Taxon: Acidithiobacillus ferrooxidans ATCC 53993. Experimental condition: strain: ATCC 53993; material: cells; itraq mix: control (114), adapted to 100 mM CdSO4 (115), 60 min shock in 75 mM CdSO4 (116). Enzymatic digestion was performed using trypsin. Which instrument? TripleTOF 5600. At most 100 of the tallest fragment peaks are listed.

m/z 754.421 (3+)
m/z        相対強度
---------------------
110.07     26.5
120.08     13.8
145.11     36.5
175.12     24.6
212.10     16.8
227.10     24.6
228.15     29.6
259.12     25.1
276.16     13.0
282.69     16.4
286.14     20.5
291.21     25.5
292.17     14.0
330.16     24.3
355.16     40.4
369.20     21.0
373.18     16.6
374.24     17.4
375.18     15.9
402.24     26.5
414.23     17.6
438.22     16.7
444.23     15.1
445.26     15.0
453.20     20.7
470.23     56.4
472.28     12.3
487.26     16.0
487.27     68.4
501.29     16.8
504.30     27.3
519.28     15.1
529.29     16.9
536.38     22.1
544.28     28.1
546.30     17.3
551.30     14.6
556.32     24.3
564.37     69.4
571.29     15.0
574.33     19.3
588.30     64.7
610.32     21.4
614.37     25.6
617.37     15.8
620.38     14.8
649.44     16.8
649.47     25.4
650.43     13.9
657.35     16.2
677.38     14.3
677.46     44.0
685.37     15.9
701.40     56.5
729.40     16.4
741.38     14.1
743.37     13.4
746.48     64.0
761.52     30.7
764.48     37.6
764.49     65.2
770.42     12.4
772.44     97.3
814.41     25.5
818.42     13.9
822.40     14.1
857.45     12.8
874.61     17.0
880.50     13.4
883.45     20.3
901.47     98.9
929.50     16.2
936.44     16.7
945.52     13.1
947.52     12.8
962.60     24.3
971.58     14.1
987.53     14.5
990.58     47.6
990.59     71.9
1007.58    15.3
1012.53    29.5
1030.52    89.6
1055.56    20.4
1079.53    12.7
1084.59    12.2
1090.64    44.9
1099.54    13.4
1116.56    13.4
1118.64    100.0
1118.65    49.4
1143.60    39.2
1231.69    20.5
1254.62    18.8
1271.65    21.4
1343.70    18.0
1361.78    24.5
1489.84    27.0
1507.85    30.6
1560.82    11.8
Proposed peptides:
  [+144.1021]-FK[+144.1021]ISPEQLEEAITPNTR, probability 99%
Chemical formula: C95[13C]6H165N25[15N]2O31 | Theoretical neutral mass: 2260.2307 Da | Share of listed intensity explained: 48% | Bonds covered: 12 of 16 | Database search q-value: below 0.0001 | Precursor neutral mass: 2260.241 Da
Peak labels: cleaved tag at 145.11 | y1 at 175.12 | internal PN at 212.10 | b2^2 at 282.69 | y5-17^2 at 286.14 | internal PEQ at 355.16 | y3-17 at 373.18 | b4-17^2 at 374.24 | y4-17 at 470.23 | y4 at 487.27 | a2 at 536.38 | b2 at 564.37 | y5-17 at 571.29 | y5 at 588.30 | a3 at 649.47 | b3 at 677.46 | y6 at 701.40 | b4-18 at 746.48 | b4 at 764.49 | y7 at 772.44 | y8-18 at 883.45 | y8 at 901.47 | a6 at 962.60 | b6 at 990.58 | y9 at 1030.52 | a7 at 1090.64 | b7 at 1118.65 | y10 at 1143.60 | y11-17 at 1254.62 | y11 at 1271.65 | b10 at 1489.84